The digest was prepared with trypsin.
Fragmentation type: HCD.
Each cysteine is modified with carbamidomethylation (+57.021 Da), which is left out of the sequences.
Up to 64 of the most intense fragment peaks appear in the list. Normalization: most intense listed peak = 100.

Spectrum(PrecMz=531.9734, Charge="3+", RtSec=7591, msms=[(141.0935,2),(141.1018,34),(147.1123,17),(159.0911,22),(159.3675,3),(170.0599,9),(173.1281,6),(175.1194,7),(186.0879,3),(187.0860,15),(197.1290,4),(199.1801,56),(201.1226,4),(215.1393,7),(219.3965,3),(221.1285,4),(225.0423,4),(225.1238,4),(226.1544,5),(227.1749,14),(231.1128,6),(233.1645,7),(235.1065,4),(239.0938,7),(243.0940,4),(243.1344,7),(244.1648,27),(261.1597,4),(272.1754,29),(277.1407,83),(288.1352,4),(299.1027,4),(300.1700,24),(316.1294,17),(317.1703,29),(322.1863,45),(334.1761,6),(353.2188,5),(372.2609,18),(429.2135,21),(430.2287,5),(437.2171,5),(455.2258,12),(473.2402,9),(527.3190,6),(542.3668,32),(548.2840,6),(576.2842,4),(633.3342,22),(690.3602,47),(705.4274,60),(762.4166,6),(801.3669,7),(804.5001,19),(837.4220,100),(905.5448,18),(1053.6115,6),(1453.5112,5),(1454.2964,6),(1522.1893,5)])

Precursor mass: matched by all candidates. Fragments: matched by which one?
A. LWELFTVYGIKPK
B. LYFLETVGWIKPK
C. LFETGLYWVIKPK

A (LWELFTVYGIKPK). The b and y ions that match come to 10 for A, 3 for B and 4 for C.

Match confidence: near certain
Annotation:
y1 147.1123
Imm-W 159.0911
y2-H2O 226.1544
y2 244.1648
a2 272.1754
b2 300.1700
internal YGI 334.1761
y6++ 353.2188
y3 372.2609
b3 429.2135
y5 542.3668
internal WELF 576.2842
y6 705.4274
y7 804.5001
y8 905.5448
Probable second peptide in the scan: LLFGPVDFR (2+, m/z 532.30): y1 175.1194, b2 227.1749, y2 322.1863, y3 437.2171, y5 633.3342, y6 690.3602, y7 837.4220